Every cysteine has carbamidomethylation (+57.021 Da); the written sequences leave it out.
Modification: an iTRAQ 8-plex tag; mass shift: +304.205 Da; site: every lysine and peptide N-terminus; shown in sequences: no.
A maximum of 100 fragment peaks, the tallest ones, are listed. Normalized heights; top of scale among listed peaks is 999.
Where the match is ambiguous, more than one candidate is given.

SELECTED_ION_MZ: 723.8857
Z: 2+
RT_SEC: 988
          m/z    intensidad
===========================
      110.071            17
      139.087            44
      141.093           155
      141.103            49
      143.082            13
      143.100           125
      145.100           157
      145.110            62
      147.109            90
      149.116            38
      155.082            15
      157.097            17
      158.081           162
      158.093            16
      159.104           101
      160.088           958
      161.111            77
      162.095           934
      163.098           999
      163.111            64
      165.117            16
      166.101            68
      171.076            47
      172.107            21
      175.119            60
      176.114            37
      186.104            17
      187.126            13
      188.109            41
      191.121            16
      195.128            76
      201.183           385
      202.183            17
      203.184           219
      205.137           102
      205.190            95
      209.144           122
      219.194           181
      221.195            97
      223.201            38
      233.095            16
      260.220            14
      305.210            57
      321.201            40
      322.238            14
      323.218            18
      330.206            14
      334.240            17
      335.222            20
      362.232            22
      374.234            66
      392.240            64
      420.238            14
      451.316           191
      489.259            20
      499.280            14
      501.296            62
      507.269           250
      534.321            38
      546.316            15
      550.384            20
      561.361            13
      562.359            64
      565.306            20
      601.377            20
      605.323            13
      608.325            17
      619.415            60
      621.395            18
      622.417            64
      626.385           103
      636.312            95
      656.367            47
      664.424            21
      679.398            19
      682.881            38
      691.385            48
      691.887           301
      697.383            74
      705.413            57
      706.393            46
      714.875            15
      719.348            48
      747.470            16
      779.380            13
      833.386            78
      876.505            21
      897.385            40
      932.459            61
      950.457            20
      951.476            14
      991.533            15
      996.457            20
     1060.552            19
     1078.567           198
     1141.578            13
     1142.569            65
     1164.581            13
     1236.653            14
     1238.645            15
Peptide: SDEM(ox)NVK
Posterior probability: 90%
Competing matches: none
Modifications: oxidation on M4 | Molecular formula: C46[13C]14H103N15[15N]2O21S | Monoisotopic mass: 1445.7646 Da | Precursor error: -5.3 ppm | From protein: Myosin light polypeptide 6 (MYL6, P60660) | Protein positions: 57-63 | Organism: Homo sapiens | Residues whose order the peaks leave open: none
Fragment matches: precursor-CH4SO++ at 691.887, b2+ at 507.269, y1+ at 451.316, b3+ at 636.312, b5-CH4SO+ at 833.386, b1+ at 392.240, b6-CH4SO+ at 932.459, whole tag at 305.210, b4-CH4SO+ at 719.348, b5+ at 897.385, y5-CH4SO+ at 876.505, y3+ at 664.424, b6+ at 996.457, b2-H2O+ at 489.259, y2+ at 550.384, precursor-H2O++ at 714.875, y6-CH4SO+ at 991.533

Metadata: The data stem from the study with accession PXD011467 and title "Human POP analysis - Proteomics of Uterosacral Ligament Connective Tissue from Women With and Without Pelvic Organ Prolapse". The biological source of the sample is Homo sapiens. The sample: material: uterosacral ligament connective tissue. The protease here was trypsin. The instrument was Q Exactive.